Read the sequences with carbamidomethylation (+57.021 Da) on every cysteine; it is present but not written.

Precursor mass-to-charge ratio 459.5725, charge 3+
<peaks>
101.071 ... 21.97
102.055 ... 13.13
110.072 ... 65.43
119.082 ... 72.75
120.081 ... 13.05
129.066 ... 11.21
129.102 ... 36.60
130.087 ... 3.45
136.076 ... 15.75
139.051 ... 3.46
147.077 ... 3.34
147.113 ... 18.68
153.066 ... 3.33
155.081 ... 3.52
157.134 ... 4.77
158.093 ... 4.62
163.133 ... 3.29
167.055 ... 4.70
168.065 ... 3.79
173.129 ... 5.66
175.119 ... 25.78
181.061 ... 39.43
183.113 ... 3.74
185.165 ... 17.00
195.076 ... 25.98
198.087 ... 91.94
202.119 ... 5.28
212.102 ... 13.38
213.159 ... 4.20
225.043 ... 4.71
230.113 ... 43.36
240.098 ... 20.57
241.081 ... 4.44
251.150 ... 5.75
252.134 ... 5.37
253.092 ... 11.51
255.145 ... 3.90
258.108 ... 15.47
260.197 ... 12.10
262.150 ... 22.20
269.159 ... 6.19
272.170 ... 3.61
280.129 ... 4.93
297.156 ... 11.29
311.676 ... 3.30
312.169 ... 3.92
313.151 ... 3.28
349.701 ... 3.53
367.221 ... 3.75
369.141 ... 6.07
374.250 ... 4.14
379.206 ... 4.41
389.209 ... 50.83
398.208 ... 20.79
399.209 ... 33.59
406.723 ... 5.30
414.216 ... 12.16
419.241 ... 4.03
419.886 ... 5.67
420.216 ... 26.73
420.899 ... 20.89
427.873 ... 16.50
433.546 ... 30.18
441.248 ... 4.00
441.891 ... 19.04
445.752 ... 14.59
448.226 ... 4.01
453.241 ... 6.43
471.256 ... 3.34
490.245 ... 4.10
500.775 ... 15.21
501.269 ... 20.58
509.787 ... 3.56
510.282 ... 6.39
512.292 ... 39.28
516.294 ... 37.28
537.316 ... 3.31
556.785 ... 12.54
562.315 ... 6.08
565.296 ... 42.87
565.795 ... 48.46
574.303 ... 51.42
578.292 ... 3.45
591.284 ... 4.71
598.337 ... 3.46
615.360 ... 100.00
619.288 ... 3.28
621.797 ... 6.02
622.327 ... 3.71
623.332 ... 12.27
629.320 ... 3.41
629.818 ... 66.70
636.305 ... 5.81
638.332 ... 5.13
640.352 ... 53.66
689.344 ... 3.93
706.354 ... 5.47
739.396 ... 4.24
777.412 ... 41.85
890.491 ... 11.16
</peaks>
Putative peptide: TQEQLHQLHSR [99%]
Molecular formula: C57H93N21O19; Calculated mass: 1375.6957 Da; Intensity explained: 47%; Backbone bonds with an ion: 10 of 10; Order not fixed by the main ion series: none
Fragment assignments:
175.119: y1
262.150: y2
399.209: y3
512.292: y4
640.352: y5
777.412: y6
389.209: y6++
890.491: y7
445.752: y7++
509.787: y8++
574.303: y9++
638.332: y10++
230.113: b2
158.093: y1-NH3
623.332: y5-NH3
311.676: y5-H2O++
312.169: y5-NH3++
500.775: y8-H2O++
501.269: y8-NH3++
565.296: y9-H2O++
565.795: y9-NH3++
629.320: y10-H2O++
629.818: y10-NH3++
212.102: b2-H2O
202.119: a2
240.098: int(QE-H2O)
251.150: int(LH)
258.108: int(QE)
379.206: int(QLH)
101.071: immonium Q
102.055: immonium E
110.072: immonium H

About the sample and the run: Sample species: Homo sapiens. The sample: run type: fraction series; strain: Hep3B; material: cells; health: hepatocellular carcinoma; method: Q Exactive, data-dependent LC-MS/MS; fraction: fraction 9. Method used for fragmentation: HCD.